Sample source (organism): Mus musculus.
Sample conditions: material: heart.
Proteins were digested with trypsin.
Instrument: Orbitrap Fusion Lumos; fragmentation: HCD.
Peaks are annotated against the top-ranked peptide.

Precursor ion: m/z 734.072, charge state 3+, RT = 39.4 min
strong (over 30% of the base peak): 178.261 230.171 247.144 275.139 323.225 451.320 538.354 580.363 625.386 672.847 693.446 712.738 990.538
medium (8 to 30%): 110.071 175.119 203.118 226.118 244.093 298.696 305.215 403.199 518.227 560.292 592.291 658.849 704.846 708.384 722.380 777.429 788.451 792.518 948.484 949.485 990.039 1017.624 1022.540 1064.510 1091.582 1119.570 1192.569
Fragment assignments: 451.320 -> y(1) +K(tmtpro) | 580.363 -> y(2) +E | 693.446 -> y(3) +I | 792.518 -> y(4) +V | 1017.624 -> y(6) +PQ | 592.291 -> b(7)(2+) | 704.846 -> b(9)(2+) +PQ | 990.538 -> b(6)-CH4SO | 1119.570 -> b(7)-CH4SO | 712.738 -> parent-CH4SO(3+) | 305.215 -> intact tag
Best hit: (tmtpro)-RYGPM(ox)EEPQVIEK(tmtpro)
Probability correct: 90%
Modifications: a TMTpro tag on the N-terminus, oxidation on M5 and a TMTpro tag on K13 | Formula: C85[13C]14H160N20[15N]4O29S | Monoisotopic mass: 2199.1855 Da | Matched intensity: 31% | Cleavages seen: 5 of 12 | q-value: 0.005 | Protein: Phospholipid hydroperoxide glutathione peroxidase GPX4 (Gpx4, O70325) | Position in protein: 179-191 | Species: Mus musculus | Neutral mass: 2199.194 Da